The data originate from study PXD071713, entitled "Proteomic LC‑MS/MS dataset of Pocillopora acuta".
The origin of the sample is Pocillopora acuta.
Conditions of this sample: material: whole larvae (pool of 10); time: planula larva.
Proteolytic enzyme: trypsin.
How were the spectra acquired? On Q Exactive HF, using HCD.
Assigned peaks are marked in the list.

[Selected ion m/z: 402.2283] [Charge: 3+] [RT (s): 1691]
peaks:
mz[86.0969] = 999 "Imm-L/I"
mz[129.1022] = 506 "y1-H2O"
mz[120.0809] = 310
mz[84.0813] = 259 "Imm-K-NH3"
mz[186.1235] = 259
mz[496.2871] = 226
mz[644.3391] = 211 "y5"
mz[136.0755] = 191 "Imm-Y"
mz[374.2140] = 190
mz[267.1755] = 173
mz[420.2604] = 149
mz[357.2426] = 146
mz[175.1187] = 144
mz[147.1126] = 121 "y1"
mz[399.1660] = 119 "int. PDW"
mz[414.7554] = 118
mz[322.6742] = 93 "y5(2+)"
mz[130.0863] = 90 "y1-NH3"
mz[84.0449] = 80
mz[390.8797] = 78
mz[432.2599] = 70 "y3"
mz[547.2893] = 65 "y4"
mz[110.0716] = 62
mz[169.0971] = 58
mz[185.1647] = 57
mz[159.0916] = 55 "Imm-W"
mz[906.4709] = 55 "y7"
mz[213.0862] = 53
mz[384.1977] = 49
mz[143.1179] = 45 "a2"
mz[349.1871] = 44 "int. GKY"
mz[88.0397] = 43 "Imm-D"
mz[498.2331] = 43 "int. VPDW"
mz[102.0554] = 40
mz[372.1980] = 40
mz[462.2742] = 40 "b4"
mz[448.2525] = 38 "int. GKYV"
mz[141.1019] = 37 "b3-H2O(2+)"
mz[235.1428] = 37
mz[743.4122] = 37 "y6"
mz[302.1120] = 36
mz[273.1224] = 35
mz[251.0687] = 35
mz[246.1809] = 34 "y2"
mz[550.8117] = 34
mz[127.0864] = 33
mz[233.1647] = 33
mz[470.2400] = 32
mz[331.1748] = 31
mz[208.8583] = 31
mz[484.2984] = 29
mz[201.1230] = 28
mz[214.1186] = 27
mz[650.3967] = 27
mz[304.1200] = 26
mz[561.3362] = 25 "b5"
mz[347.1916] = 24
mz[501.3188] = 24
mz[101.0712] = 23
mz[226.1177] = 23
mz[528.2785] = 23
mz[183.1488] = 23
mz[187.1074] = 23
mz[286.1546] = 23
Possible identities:
1. IGKYVPDWVK - high, 99%
Modified residues: none
Matched intensity: 53%
Cleavages seen: 7 of 9
Neutral mass: 1203.663 Da